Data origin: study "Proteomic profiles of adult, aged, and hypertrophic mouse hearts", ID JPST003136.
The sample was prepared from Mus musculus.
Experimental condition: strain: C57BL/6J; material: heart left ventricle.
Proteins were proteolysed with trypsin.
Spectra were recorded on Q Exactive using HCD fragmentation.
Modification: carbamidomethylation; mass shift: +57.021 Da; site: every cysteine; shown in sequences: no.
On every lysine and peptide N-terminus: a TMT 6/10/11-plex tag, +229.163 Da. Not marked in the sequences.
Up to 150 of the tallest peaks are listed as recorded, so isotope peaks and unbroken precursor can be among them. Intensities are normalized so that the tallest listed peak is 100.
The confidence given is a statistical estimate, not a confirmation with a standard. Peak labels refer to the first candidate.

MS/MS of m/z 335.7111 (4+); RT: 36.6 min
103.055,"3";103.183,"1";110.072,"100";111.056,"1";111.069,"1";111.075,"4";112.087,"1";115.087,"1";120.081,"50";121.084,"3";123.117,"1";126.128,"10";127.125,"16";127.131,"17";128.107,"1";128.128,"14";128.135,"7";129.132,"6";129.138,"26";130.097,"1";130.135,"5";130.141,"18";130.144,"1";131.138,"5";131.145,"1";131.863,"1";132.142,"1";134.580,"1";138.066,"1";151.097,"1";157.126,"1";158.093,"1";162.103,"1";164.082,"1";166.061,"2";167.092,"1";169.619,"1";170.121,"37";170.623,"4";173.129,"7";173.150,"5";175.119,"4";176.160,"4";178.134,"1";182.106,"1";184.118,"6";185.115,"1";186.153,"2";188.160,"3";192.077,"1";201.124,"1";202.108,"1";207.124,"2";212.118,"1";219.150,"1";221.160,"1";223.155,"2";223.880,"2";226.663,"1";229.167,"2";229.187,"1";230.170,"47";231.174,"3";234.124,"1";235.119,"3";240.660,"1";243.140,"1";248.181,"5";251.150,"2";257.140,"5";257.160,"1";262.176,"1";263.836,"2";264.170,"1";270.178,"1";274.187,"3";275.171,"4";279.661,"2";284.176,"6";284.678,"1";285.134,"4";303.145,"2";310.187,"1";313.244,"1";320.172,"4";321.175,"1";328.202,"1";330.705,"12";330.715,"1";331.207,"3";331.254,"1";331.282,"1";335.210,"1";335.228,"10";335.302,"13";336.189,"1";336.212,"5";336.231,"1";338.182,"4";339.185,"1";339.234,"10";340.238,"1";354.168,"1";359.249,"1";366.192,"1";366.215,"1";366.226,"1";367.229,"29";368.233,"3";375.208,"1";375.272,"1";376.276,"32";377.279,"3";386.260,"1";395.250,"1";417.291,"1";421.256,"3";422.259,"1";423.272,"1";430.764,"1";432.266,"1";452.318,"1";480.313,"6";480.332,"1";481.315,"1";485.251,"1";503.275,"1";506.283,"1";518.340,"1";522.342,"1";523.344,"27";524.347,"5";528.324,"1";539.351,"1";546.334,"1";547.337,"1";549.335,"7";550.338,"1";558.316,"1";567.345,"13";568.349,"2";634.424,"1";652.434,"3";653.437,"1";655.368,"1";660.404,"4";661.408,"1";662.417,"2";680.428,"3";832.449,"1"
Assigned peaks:
110.072,imm(H)
111.075,imm(H)+i
120.081,imm(F)
121.084,imm(F)+i
126.128,tag reporter
127.125,tag reporter
127.131,tag reporter
128.128,tag reporter
128.135,tag reporter
129.132,tag reporter
129.138,tag reporter
130.135,tag reporter
130.141,tag reporter
130.144,tag reporter
131.138,tag reporter
131.145,tag reporter
132.142,tag reporter+i
173.129,IS-CO internal
184.118,b1²⁺
201.124,IS internal
223.155,IH-CO internal
230.170,whole tag
231.174,whole tag+i
240.660,b2²⁺
251.150,IH internal
257.140,HF-CO internal
262.176,y2²⁺
275.171,b3-H2O²⁺
284.176,b3²⁺
284.678,b3²⁺+i
285.134,HF internal
320.172,SIH-H2O internal
321.175,SIH-H2O internal+i
330.705,y3²⁺
331.207,y3²⁺+i
338.182,SIH internal
339.185,SIH internal+i
339.234,a1
340.238,a1+i
359.249,y1-NH3
367.229,b1
368.233,b1+i
376.276,y1
377.279,y1+i
430.764,y5²⁺
452.318,a2
480.313,b2
481.315,b2+i
485.251,SIHF internal
523.344,y2
524.347,y2+i
539.351,a3
549.335,b3-H2O
550.338,b3-H2O+i
567.345,b3
568.349,b3+i
652.434,a4
653.437,a4+i
660.404,y3
661.408,y3+i
662.417,b4-H2O
680.428,b4
Candidates, best first:
1. HISIHFK (confidence 99%)
Modified residues: only the fixed ones
Molecular formula: C58[13C]8H104N14[15N]2O13
Precursor error: -1.9 ppm
Explained intensity: 78%
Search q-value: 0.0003
Protein match: Biliverdin reductase A (Blvra, Q9CY64)
Protein's organism: Mus musculus